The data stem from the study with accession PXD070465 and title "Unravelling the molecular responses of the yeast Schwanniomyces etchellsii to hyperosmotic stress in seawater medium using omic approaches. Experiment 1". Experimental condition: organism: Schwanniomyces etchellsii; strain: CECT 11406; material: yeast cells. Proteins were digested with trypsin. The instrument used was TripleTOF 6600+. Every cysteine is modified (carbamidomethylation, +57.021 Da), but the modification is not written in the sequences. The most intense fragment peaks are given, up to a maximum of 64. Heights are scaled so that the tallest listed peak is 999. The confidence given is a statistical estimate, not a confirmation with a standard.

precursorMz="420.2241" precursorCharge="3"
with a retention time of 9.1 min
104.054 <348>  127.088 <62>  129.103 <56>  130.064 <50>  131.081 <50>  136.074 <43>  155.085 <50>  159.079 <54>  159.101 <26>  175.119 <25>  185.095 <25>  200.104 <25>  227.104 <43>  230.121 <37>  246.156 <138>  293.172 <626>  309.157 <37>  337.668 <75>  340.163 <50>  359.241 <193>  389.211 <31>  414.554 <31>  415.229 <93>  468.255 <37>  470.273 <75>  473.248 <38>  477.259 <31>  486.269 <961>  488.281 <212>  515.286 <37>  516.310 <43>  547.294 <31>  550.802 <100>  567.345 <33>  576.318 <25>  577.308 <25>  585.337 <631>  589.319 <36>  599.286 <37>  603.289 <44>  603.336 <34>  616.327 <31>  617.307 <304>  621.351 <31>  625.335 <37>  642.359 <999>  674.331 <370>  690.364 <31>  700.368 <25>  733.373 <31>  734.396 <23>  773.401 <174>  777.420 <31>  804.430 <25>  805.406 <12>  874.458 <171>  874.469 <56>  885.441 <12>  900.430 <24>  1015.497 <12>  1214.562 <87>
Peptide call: KSAAGAMGPELAR (very strong)
Mods: none
Chemical formula: C52H91N17O17S
Theoretical neutral mass: 1257.6500 Da
Bonds covered: 8 of 12
Residues whose order the peaks leave open: K1-G5
Fragment annotation:
- imm(M), 104.05
- y_1, 175.12
- int. AAG, 200.10
- int. PE, 227.10
- y_2, 246.16
- y_5 2+, 293.17
- b_7 2+, 309.16
- b_8 2+, 337.67
- y_3, 359.24
- precursor-NH3 3+, 414.55
- b_5, 415.23
- b_6-H2O, 468.26
- y_4-H2O, 470.27
- b_6, 486.27
- y_4, 488.28
- y_5, 585.34
- b_7, 617.31
- y_6-NH3, 625.34
- y_6, 642.36
- b_8, 674.33
- y_7, 773.40
- b_10, 900.43